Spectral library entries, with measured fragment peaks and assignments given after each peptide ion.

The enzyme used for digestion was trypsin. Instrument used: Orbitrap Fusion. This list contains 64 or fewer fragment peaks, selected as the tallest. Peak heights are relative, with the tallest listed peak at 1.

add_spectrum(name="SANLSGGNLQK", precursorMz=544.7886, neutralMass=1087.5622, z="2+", x=np.array([943.472, 930.499, 913.474, 826.437, 816.458, 814.423, 703.374, 700.376, 696.860, 691.863, 691.366, 686.353, 685.385, 664.859, 616.341, 586.815, 572.305, 559.317, 536.279, 535.791, 528.278, 527.774, 527.291, 515.295, 510.279, 509.952, 509.586, 509.248, 504.276, 503.951, 501.315, 498.272, 492.238, 491.761, 484.615, 463.234, 429.211, 388.255, 386.205, 374.240, 358.967, 358.209, 357.681, 341.184, 325.120, 315.168, 275.171, 273.119, 261.155, 258.145, 257.186, 244.164, 228.134, 204.134, 200.139, 186.086, 185.164, 183.112, 175.119, 159.076, 147.112, 131.081, 130.086, 129.102]), height=np.array([0.12, 0.14, 0.07, 0.04, 0.18, 0.06, 1.00, 0.55, 0.04, 0.10, 0.05, 0.04, 0.07, 0.20, 0.44, 0.09, 0.08, 0.07, 0.05, 0.04, 0.04, 0.04, 0.14, 0.07, 0.07, 0.71, 0.04, 0.07, 0.42, 0.04, 0.20, 0.05, 0.06, 0.05, 0.07, 0.04, 0.04, 0.06, 0.08, 0.14, 0.05, 0.08, 0.05, 0.04, 0.05, 0.04, 0.07, 0.34, 0.20, 0.06, 0.06, 0.05, 0.12, 0.06, 0.26, 0.04, 0.06, 0.06, 0.08, 0.19, 0.15, 0.19, 0.06, 0.57]), ann=["", "y9", "y9-NH3", "", "y8", "", "y7", "", "", "", "", "y7-NH3", "", "", "y6", "", "", "y5", "p-NH3²⁺", "", "", "", "", "", "", "", "", "", "", "", "", "", "", "", "", "", "", "y3", "b4", "", "", "a4", "", "", "", "NLS internal", "y2", "b3", "", "y2-NH3", "", "", "", "", "", "", "", "", "", "b2", "y1", "a2", "y1-NH3", "y1-H2O"])
Confidence in the match: secure